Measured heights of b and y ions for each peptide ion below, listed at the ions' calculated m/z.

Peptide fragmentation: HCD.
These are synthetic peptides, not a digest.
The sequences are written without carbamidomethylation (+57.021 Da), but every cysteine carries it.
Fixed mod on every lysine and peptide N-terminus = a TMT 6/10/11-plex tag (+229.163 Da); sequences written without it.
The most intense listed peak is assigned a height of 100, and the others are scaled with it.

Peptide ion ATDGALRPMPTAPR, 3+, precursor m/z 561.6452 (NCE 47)
175.12 56 y1
271.16 5 y5^2+
272.17 39 y2
301.21 29 b1
343.21 12 y3
402.26 17 b2
444.26 11 y4
457.77 27 b7^2+
506.29 6 b8^2+
517.28 91 b3
541.31 76 y5
555.32 6 y10^2+
571.81 22 b9^2+
574.30 80 b4
583.83 38 y11^2+
645.34 94 b5
670.86 6 b11^2+
672.35 17 y6
758.42 21 b6
769.40 100 y7

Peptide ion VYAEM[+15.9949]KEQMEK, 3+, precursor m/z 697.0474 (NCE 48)
329.24 100 b1
376.28 50 y1
492.30 47 b2
505.32 20 y2
563.34 30 b3
625.86 3 y6^2+
636.36 14 y3
692.38 21 b4
699.38 1 y7^2+
764.42 9 y4
893.46 7 y5

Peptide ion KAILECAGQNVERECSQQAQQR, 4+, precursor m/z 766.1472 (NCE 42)
175.12 73 y1
294.22 41 b1^2+
303.18 16 y2
329.74 89 b2^2+
386.28 100 b3^2+
431.24 11 y3
442.82 55 b4^2+
502.27 24 y4
507.34 67 b5^2+
587.36 51 b6^2+
587.43 15 b1
622.88 26 b7^2+
630.33 13 y5
643.36 9 b13^3+
645.80 27 y10^2+
651.39 32 b8^2+
658.47 25 b2
715.42 32 b9^2+
758.39 13 y6
771.55 18 b3
772.44 16 b10^2+
811.42 8 b17^3+
816.88 11 y13^2+
821.97 9 b11^2+
845.42 19 y7
884.63 12 b4
909.42 25 y15^2+
944.94 18 y16^2+
1005.45 26 y8
1013.68 9 b5
1024.95 25 y17^2+
1089.47 19 y18^2+
1134.50 20 y9
1146.02 22 y19^2+
1202.56 8 y20^2+
1238.08 8 y21^2+

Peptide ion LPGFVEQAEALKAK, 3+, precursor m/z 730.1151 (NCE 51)
343.25 100 b1
376.28 40 y1
402.79 2 y3^2+
440.31 3 b2
447.31 37 y2
459.33 2 y4^2+
494.85 3 y5^2+
497.33 24 b3
644.40 28 b4
658.92 1 y8^2+
743.47 10 b5
804.57 6 y3
872.51 6 b6
917.65 2 y4
988.69 2 y5
1000.57 2 b7
1071.60 1 b8
1188.77 1 y7
1200.65 1 b9

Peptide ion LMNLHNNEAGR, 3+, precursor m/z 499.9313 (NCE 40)
175.12 12 y1
232.14 5 y2
303.18 19 y3
343.25 23 b1
399.19 12 y7^2+
419.74 5 b5^2+
432.22 9 y4
474.29 34 b2
476.77 8 b6^2+
533.79 3 b7^2+
546.26 22 y5
588.34 100 b3
598.31 2 b8^2+
660.31 53 y6
701.42 40 b4
797.36 13 y7
838.48 1 b5
910.45 1 y8
1024.49 1 y9

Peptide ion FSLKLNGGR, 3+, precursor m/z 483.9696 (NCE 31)
175.12 26 y1
232.14 1 y2
289.16 5 y3
377.24 13 b1
403.20 8 y4
437.28 7 y6^2+
464.27 13 b2
467.81 79 b4^2+
493.82 13 y7^2+
516.29 10 y5
524.35 49 b5^2+
537.34 51 y8^2+
577.35 7 b3
581.37 57 b6^2+
609.88 33 b7^2+
638.39 100 b8^2+
873.55 2 y6

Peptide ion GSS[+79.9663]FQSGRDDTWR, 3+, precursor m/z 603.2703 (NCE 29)
175.12 69 y1
287.19 4 b1
361.20 9 y2
374.22 5 b2
424.70 4 y6^2+
453.21 12 y7^2+
462.25 100 y3
496.73 28 y8^2+
541.22 4 b3
558.76 6 b8^2+
560.76 13 y9^2+
616.27 19 b9^2+
634.29 89 y10^2+
673.78 32 b10^2+
692.30 15 y5
724.31 4 b11^2+
816.35 6 b5
817.35 6 b12^2+

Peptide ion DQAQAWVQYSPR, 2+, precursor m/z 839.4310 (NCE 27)
175.12 14 y1
272.17 28 y2
345.20 100 b1
359.20 27 y3
473.26 49 b2
522.27 17 y4
544.29 38 b3
650.33 30 y5
672.35 44 b4
743.39 44 b5
749.39 29 y6
929.47 42 b6
935.47 28 y7
1006.51 29 y8
1028.54 31 b7
1134.57 25 y9
1156.59 21 b8
1205.61 20 y10
1319.66 13 b9
1333.66 34 y11
1406.69 14 b10

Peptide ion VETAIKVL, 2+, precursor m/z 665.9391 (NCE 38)
231.17 8 y2
329.24 61 b1
458.28 45 b2
550.86 100 b6^2+
559.33 24 b3
588.43 39 y3
600.39 61 b7^2+
630.37 46 b4
701.51 18 y4
743.45 34 b5
873.60 18 y6
1002.64 27 y7